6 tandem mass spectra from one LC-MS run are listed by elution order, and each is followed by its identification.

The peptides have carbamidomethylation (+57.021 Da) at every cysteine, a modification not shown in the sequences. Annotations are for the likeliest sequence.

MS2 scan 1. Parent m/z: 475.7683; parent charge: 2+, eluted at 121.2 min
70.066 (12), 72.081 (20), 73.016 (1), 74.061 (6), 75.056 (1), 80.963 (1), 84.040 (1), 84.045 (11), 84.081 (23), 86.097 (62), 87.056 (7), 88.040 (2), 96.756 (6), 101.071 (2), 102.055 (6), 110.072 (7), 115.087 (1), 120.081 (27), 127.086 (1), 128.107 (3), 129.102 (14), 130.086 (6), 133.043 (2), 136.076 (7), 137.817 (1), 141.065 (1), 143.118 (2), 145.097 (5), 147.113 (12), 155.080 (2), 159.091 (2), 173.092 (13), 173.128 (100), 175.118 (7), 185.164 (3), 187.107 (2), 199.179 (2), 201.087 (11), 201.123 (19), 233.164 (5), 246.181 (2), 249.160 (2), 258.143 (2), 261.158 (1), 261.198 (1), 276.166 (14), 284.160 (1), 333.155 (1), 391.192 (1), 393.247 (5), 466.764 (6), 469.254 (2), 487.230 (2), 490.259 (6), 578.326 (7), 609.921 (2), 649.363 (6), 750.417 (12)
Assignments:
147.113: y1+ +K
246.181: y2+ +V
393.247: y3+ +F
578.326: y5+ +AN
649.363: y6+ +A
750.417: y7+ +T
201.123: b2+ +SL
129.102: y1-H2O+
130.086: y1-NH3+
490.259: y4-NH3+
284.160: b3-H2O+
173.128: a2+
466.764: precursor-H2O++
145.097: TA-CO internal
155.080: TA-H2O internal
173.092: TA internal
333.155: ANF internal
72.081: Imm-V
74.061: Imm-T
84.081: Imm-K-NH3
86.097: Imm-L/I
87.056: Imm-N
120.081: Imm-F
Candidate peptides:
#1 SLTAANFVK (very strong)
Mass error: -1.3 ppm; Share of listed intensity explained: 74%; Cleavages seen: 6 of 8; Source protein: E1 ubiquitin-activating enzyme (TRIADDRAFT_25768, B3RWM5); Position in protein: 486-494; Measured neutral mass: 949.522 Da; Order not fixed by the main ion series: S1-L2, A5-N6

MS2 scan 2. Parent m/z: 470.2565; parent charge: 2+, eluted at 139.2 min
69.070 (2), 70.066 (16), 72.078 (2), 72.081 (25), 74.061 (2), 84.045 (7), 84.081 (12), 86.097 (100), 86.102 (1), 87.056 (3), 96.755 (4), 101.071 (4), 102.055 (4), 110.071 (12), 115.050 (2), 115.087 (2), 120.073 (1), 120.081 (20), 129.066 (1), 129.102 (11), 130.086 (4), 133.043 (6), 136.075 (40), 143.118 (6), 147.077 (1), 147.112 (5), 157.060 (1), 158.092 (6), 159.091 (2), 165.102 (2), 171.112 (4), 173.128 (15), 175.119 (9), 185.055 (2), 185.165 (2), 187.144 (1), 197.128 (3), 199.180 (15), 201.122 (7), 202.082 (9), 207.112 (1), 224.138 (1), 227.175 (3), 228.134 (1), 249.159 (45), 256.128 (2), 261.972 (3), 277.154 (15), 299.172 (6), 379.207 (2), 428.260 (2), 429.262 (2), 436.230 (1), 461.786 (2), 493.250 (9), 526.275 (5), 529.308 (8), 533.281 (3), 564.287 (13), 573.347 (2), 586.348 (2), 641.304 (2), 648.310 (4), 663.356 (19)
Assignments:
175.119: y1+ +R
436.230: y4+ +FGG
493.250: y5+ +G
564.287: y6+ +A
663.356: y7+ +V
277.154: b2+ +YI
158.092: y1-NH3+
249.159: a2+
87.056: GG-CO internal
101.071: AG-CO internal
115.050: GG internal
129.066: AG internal
143.118: VA-CO internal
171.112: VA internal
228.134: VAG internal
72.081: Imm-V
86.097: Imm-L/I
120.081: Imm-F
136.075: Imm-Y
Candidate peptides:
#1 YIVAGFGGR (very strong)
Mass error: +1.1 ppm; Share of listed intensity explained: 62%; Cleavages seen: 5 of 8; Source protein: IgGFc-binding protein N-terminal domain-containing protein (TRIADDRAFT_54093, B3RR32); Position in protein: 257-265; Measured neutral mass: 938.498 Da; Order not fixed by the main ion series: Y1-I2, F6-G8

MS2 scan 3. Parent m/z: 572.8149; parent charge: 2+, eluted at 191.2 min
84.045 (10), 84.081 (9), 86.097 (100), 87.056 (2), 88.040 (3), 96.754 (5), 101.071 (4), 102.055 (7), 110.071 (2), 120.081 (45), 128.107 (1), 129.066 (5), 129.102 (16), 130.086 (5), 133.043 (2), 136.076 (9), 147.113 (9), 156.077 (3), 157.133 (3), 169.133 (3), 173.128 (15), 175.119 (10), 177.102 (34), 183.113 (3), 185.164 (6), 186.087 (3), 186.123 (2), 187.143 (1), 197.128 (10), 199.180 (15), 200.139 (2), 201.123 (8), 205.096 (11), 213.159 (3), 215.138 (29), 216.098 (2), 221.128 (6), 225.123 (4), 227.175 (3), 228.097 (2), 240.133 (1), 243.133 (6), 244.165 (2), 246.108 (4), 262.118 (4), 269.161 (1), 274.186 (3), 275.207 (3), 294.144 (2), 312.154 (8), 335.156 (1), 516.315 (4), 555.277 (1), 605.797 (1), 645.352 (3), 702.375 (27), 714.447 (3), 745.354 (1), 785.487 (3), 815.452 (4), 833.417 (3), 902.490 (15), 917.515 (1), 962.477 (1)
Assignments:
175.119: y1+ +R
274.186: y2+ +V
516.315: y4+ +EL
645.352: y5+ +E
702.375: y6+ +G
815.452: y7+ +L
902.490: y8+ +S
243.133: b2+ +EI
225.123: b2-H2O+
312.154: b3-H2O+
102.055: a1+
215.138: a2+
173.128: IS-CO internal
183.113: IS-H2O internal
185.164: LV-CO internal
201.123: IS internal
213.159: LV internal
84.045: Imm-E-H2O
86.097: Imm-L/I
Candidate peptides:
#1 EISLGEELVR (very strong)
Mass error: +1.5 ppm; Share of listed intensity explained: 52%; Cleavages seen: 7 of 9; Source protein: Translocase of outer mitochondrial membrane 20 (TRIADDRAFT_57314, B3RZ37); Position in protein: 76-85; Measured neutral mass: 1143.615 Da; Order not fixed by the main ion series: E1-I2, E7-L8

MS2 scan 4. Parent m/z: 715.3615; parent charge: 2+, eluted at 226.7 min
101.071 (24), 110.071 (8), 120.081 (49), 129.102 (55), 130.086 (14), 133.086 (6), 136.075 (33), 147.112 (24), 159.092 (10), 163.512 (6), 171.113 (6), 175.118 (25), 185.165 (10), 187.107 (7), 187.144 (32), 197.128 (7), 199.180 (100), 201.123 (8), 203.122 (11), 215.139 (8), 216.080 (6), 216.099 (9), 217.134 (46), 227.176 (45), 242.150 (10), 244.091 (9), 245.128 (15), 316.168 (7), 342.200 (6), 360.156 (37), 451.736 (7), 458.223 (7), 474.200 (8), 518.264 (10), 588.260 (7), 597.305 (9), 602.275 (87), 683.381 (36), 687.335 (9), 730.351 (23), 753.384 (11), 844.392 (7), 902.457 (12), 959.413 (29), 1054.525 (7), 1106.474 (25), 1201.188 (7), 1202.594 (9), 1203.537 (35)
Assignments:
147.112: y1+ +K
518.264: y5+
730.351: y7+ +PD
844.392: y8+ +N
959.413: y9+ +D
1106.474: y10+ +F
1203.537: y11+ +P
602.275: y11++
227.176: b2+ +II
129.102: y1-H2O+
130.086: y1-NH3+
316.168: y2-NH3+
199.180: a2+
217.134: PF-CO internal
245.128: PF internal
360.156: PFD internal
474.200: PFDN internal
120.081: Imm-F
159.092: Imm-W
Candidate peptides:
#1 IIPFDNPDGGAWK (very strong)
Mass error: +3.3 ppm; Share of listed intensity explained: 64%; Cleavages seen: 7 of 12; Source protein: Alpha-mannosidase (TRIADDRAFT_60265, B3S7R6); Position in protein: 107-119; Measured neutral mass: 1428.708 Da; Order not fixed by the main ion series: P7-D8, G9-W12

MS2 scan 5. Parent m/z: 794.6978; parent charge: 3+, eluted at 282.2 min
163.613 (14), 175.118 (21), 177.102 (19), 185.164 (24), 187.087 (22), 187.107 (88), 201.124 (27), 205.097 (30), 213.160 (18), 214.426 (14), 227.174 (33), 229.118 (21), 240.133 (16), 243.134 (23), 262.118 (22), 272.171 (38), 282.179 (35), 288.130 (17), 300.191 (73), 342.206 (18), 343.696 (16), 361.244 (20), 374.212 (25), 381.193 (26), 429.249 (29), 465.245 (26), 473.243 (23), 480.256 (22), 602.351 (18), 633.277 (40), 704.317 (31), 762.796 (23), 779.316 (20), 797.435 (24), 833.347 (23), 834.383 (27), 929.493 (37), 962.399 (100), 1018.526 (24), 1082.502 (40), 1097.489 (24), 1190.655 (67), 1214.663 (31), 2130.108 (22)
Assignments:
175.118: y1+ +R
272.171: y2+ +P
473.243: y4+ +SN
633.277: y5+ +C
704.317: y6+ +A
833.347: y7+ +E
962.399: y8+ +E
187.107: b2+ +SV
300.191: b3+ +I
282.179: b3-H2O+
429.249: b4-H2O+
Candidate peptides:
#1 SVIFLDDCVGQSVEEACSNPR (strong)
Mass error: +3.7 ppm; Share of listed intensity explained: 38%; Cleavages seen: 9 of 20; Source protein: Phosphoglycerate kinase (TRIADDRAFT_63295, B3RX85); Position in protein: 89-109; Measured neutral mass: 2381.072 Da; Order not fixed by the main ion series: S1-V2, F4-V13, S18-N19

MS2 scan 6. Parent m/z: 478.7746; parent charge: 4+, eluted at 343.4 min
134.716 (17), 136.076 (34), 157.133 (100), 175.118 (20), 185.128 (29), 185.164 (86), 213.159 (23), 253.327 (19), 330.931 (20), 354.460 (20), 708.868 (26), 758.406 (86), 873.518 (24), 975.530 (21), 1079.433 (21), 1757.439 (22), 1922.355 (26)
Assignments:
175.118: y1+ +R
708.868: y12++
758.406: y13++ +V
213.159: b2+ +VI
185.164: a2+
157.133: IA-CO internal
185.128: IA internal
Candidate peptides:
#1 VIAIVGDDEKIELVKDR (strong)
Mass error: +0.8 ppm; Share of listed intensity explained: 62%; Cleavages seen: 4 of 16; Source protein: Enoyl reductase (ER) domain-containing protein (TRIADDRAFT_52178, B3RLZ5); Position in protein: 174-190; Measured neutral mass: 1911.069 Da; Order not fixed by the main ion series: V1-I2, A3-I4, G6-D16

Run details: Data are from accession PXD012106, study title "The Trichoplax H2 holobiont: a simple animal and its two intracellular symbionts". Material from Trichoplax sp. H2 was analysed. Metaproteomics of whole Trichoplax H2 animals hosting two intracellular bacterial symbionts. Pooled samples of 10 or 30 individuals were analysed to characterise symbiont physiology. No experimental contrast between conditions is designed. FASP digestion of pooled Trichoplax (10 or 30 animals), 0.8-3 ug peptide, nanoLC 75 cm C18 column with 460 min gradient, Q Exactive Plus. Sample conditions: material: whole animals. Proteolysis was carried out with trypsin. Fragmentation mode: HCD.